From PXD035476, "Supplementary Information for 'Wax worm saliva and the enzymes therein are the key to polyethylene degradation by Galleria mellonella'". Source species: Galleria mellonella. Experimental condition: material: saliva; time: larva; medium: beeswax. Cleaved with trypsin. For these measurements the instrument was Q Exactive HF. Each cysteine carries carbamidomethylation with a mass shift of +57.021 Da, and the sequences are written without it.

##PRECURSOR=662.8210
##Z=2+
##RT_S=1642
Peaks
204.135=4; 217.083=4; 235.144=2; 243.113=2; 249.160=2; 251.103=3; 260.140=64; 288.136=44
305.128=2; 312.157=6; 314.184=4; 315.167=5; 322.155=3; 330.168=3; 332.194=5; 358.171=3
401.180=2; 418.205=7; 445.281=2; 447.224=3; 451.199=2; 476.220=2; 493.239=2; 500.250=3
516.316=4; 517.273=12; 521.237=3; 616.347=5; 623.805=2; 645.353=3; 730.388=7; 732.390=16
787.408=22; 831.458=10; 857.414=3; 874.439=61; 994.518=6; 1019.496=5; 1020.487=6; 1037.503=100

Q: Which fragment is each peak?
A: 418.205 -> y3 +QDR; 517.273 -> y4 +V; 616.347 -> y5 +V; 730.388 -> y6 +N; 787.408 -> y7 +G; 874.439 -> y8 +S; 1037.503 -> y9 +Y; 288.136 -> b2 +TW; 451.199 -> b3 +Y; 401.180 -> y3-NH3; 500.250 -> y4-NH3; 857.414 -> y8-NH3; 1019.496 -> y9-H2O; 1020.487 -> y9-NH3; 260.140 -> a2; 251.103 -> YS internal; 358.171 -> SGNV internal

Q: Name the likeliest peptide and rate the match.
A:
1) TWYSGNVVQDR (prob. 0.99)

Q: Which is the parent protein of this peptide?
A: Trypsin 3A1-like (LOC113514900, A0A6J1WK98), residues 204 to 214 (other genes whose proteins hold it: 1).

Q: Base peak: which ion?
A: The peak at m/z 1037.503 is the ion y9, which here means the last 9 residues (YSGNVVQDR), charge 1+.